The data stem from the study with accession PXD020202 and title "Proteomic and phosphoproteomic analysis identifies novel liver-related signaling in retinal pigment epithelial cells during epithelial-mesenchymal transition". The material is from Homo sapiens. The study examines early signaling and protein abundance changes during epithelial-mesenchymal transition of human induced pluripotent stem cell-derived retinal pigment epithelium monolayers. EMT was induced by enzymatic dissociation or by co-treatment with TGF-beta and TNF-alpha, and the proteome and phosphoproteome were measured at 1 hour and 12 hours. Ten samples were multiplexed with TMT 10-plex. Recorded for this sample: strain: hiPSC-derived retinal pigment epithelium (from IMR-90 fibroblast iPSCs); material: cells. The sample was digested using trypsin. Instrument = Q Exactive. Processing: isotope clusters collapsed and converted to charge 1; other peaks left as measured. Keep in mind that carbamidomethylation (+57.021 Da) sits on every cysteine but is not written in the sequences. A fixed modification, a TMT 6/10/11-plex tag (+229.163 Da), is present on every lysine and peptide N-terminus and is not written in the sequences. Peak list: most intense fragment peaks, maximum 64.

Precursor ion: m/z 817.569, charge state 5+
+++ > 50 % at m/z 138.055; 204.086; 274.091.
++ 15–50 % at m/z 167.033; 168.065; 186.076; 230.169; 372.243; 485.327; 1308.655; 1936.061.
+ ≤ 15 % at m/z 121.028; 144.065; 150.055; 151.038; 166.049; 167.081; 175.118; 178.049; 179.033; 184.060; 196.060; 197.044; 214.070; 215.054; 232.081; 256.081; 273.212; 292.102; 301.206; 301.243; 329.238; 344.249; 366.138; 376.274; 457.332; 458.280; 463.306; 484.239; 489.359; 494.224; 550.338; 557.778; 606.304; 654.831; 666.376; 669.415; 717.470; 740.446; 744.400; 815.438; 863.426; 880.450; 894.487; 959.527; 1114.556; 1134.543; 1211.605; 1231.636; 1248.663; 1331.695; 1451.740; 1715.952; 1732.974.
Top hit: AAIPSALDTNSSK, glycosylated (about 2351 Da of glycan, composition uncertain)
Posterior probability: 90%
Precursor neutral mass: 4082.809 Da
Interpreted peaks: 138.06 ox HexNAc fragment | 144.07 ox HexNAc fragment | 168.07 ox HexNAc-2H2O | 186.08 ox HexNAc-H2O | 204.09 ox HexNAc | 230.17 intact tag | 273.21 a1 | 301.21 b1 | 344.25 a2 | 366.14 ox HexHexNAc | 372.24 b2 | 376.27 y1 | 457.33 a3 | 463.31 y2 | 484.24 internal PSALD | 485.33 b3 | 550.34 y3 | 669.42 b5 | 740.45 b6 | 863.43 y6-NH3 | 880.45 y6 | 1231.64 y10-NH3 | 1248.66 y10 | 1732.97 Y0 | 1936.06 Y1